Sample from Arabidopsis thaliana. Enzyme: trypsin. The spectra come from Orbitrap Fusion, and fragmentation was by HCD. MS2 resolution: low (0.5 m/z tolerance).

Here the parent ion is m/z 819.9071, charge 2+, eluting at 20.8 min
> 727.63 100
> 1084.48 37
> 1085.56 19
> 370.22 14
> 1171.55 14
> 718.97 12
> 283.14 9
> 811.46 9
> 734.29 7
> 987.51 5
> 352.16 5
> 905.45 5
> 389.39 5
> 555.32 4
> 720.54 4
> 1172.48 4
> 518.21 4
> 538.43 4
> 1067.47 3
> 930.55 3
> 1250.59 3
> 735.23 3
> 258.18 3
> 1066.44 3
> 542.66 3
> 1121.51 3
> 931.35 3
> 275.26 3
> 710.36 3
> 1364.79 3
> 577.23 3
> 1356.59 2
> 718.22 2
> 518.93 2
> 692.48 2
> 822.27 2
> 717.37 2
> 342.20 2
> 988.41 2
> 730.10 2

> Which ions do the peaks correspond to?
y2 +QK	275.26
y3 +N	389.39
y4 +E	518.21
y6 +SE	734.29
y8 +PV	930.55
y9 +G	987.51
y10 +P	1084.48
y10^2+	542.66
y11 +S	1171.55
y13 +GQ	1356.59
y14^2+ +P	727.63
b3 +GKP	283.14
b6 +GQS	555.32
b10	905.45
b12 +SE	1121.51
b13 +E	1250.59
y2-NH3	258.18
y6-NH3	717.37
y10-H2O	1066.44
y10-NH3	1067.47
y11-H2O^2+	577.23
y6 M+1	735.23
y9 M+1	988.41
y10 M+1	1085.56
y11 M+1	1172.48

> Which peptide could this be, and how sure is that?
GKPGQSPGPVSEENQK (confidence 99%)

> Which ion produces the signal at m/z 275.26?
Ion: y2. m/z: 275.26. Corresponds to the last 2 residues (QK), charge 1+.

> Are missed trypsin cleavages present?
No missed cleavages.

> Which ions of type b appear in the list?
b3, b6, b10, b12 and b13.

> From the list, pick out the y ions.
y2, y3, y4, y6, y8, y9, y10, y11, y13 and y14.